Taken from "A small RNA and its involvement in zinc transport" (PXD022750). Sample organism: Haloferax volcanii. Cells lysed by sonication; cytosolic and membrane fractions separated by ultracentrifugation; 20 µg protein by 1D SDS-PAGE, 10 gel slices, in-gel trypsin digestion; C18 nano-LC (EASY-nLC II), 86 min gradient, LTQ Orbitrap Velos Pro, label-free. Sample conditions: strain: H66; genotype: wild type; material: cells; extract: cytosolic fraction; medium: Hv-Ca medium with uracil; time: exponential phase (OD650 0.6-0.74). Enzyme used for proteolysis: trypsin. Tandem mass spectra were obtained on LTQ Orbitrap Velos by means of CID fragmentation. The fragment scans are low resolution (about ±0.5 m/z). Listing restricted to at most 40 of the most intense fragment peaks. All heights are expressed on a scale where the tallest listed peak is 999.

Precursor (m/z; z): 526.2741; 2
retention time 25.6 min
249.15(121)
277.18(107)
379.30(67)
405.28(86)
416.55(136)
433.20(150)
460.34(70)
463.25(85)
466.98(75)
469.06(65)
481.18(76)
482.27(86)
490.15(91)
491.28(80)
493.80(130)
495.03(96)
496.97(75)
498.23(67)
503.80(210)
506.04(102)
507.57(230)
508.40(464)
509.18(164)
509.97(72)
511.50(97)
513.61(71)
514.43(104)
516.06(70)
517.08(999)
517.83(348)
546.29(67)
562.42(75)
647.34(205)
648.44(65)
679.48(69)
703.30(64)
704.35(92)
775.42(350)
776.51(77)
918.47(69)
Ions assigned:
- 249.15: a2
- 277.18: b2
- 379.30: y6-H2O(2+)
- 405.28: b3
- 433.20: y3
- 517.08: parent-H2O(2+)
- 546.29: y4
- 647.34: y5
- 648.44: y5 isotope
- 775.42: y6
- 776.51: y6 isotope
Likeliest peptide: IYQTIEER, probability 98%
Chemical formula: C46H74N12O16 | Calculated mass: 1050.5346 Da | Mass error: -0.9 ppm | Matched intensity: 40% | Organism: Haloferax volcanii